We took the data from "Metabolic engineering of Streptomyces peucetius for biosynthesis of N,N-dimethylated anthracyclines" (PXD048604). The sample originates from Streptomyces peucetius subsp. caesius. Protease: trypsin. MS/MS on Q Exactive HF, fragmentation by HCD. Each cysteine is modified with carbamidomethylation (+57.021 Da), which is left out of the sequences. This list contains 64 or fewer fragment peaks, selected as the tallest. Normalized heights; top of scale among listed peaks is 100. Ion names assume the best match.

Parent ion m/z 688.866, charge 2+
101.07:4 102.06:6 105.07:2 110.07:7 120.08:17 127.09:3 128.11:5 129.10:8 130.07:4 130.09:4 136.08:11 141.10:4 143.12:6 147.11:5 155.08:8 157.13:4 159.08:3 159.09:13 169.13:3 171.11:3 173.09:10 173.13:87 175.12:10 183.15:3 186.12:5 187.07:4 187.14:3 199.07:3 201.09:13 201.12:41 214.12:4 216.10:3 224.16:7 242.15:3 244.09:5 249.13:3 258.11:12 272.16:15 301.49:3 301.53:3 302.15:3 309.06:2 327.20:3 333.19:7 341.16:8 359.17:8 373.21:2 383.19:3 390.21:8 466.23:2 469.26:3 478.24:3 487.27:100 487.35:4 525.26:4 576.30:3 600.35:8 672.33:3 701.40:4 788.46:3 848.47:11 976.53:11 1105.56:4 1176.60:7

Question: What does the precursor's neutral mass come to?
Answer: 1375.717 Da. Working: subtract the proton mass 1.00728 from the m/z, then multiply by 2.

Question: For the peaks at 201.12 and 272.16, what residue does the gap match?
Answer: The observed gap, 71.04, agrees with the residue mass of alanine (A), 71.04.

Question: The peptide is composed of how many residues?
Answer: 13 residues.

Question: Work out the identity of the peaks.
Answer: 147.11: y1, 333.19: y2, 390.21: y3, 487.27: y4, 600.35: y5, 701.40: y6, 848.47: y7, 976.53: y9, 1105.56: y10, 1176.60: y11, 201.12: b2, 272.16: b3, 129.10: y1-H2O, 130.09: y1-NH3, 469.26: y4-H2O, 383.19: b4-H2O, 173.13: a2, 127.09: internal-PG-CO, 155.08: internal-PG, 159.08: internal-EG-CO, 173.09: internal-AE-CO, 187.07: internal-EG, 201.09: internal-AE, 249.13: internal-FT, 258.11: internal-AEG, 341.16: internal-PGW, 102.06: E immonium, 120.08: F immonium, 159.09: W immonium

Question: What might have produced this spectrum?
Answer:
  SIAEGAFTIPGWK - high

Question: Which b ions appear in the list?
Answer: b2 and b3.

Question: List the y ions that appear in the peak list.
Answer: y1, y2, y3, y4, y5, y6, y7, y9, y10 and y11.

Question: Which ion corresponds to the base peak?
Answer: m/z 487.27 is labelled y4, which refers to the last 4 residues (PGWK), charge 1+.